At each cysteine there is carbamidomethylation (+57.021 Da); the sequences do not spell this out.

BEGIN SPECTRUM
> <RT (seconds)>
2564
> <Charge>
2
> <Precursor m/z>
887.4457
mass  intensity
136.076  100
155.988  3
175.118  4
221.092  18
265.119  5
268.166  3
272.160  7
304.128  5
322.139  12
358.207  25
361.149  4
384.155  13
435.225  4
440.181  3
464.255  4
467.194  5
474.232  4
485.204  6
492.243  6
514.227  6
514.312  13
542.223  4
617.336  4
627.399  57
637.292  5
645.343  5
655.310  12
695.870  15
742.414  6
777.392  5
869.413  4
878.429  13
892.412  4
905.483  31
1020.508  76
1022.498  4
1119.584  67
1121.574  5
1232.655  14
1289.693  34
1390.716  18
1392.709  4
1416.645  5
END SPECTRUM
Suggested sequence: YGYTGLVDYDLRPGGK
Confidence in the match: 0.99
Elemental formula: C81H120N20O25 | Mass error: +2.0 ppm | Matched intensity: 91% | Source protein: Activator of Hsp90 ATPase homologue 1/2-like C-terminal domain-containing protein (RAM_05885, A0A9R0U6J3) | Residues: 32-47
Assigned peaks:
y4 358.207
y5 514.312
y6 627.399
y7 742.414
y8 905.483
y9 1020.508
y10 1119.584
y11 1232.655
y12 1289.693
y12 2+ 645.343
y13 1390.716
y13 2+ 695.870
y14 2+ 777.392
b2 221.092
b3 384.155
b4 485.204
b5 542.223
b6 655.310
b8 869.413
b4-H2O 467.194
b6-H2O 637.292
a5 514.227
precursor-H2O 2+ 878.429
int. YT 265.119
int. TGL 272.160
int. GYT-H2O 304.128
int. GYT 322.139
int. YTGL 435.225
immonium Y 136.076

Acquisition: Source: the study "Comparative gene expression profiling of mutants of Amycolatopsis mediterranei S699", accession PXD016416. The sample comes from Amycolatopsis mediterranei S699. Experimental condition: material: cells. Peptides were produced with trypsin as the protease. Acquisition instrument: Q Exactive.